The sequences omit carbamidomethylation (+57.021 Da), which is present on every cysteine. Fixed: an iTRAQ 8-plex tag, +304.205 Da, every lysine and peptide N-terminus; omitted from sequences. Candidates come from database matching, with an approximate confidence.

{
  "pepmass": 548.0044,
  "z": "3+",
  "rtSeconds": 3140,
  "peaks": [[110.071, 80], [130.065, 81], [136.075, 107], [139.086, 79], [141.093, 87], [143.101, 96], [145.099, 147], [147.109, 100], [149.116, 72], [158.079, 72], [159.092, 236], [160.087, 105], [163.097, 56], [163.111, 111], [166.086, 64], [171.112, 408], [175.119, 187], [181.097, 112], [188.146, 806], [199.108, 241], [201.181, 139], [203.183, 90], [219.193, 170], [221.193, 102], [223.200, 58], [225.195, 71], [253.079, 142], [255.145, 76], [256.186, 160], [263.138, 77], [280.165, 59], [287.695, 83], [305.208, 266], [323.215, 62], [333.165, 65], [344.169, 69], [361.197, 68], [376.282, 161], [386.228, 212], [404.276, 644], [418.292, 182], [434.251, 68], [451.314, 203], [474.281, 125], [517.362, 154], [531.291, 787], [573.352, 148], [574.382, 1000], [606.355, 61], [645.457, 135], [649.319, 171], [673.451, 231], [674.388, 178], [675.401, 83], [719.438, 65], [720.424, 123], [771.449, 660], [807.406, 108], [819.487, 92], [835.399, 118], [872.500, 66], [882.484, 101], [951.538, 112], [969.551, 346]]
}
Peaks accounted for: 175.119 = y1 +R, 361.197 = y2 +W, 474.281 = y3 +I, 573.352 = y4 +V, 674.388 = y5 +T, 771.449 = y6 +P, 386.228 = y6 2+, 872.500 = y7 +T, 969.551 = y8 +P, 404.276 = b1 +V, 517.362 = b2 +I, 574.382 = b3 +G, 673.451 = b4 +V, 344.169 = y2-NH3, 951.538 = y8-H2O, 376.282 = a1, 645.457 = a4, 171.112 = internal IG, 181.097 = internal PT-H2O, 199.108 = internal PT, 159.092 = immonium W
Peptide call: VIGVPTPTVIWR [confident, 99%]
Formula: C71[13C]7H128N19[15N]O18
Calculated monoisotopic mass: 1640.9921 Da
Explained intensity: 48%
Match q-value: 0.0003
Protein match: Basement membrane-specific heparan sulfate proteoglycan core protein (C7M84_024880, A0A3R7MHL2)
Taxon: Penaeus vannamei
Neutral mass: 1640.991 Da

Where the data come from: Sample origin: Penaeus vannamei. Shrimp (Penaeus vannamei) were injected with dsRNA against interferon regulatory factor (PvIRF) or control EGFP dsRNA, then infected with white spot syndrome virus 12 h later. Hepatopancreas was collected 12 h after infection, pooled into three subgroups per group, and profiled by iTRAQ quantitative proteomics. Sample conditions: material: hepatopancreas; treatment: white spot syndrome virus infection; time: 12 h post infection. The sample was digested using trypsin. Instrument | Q Exactive HF.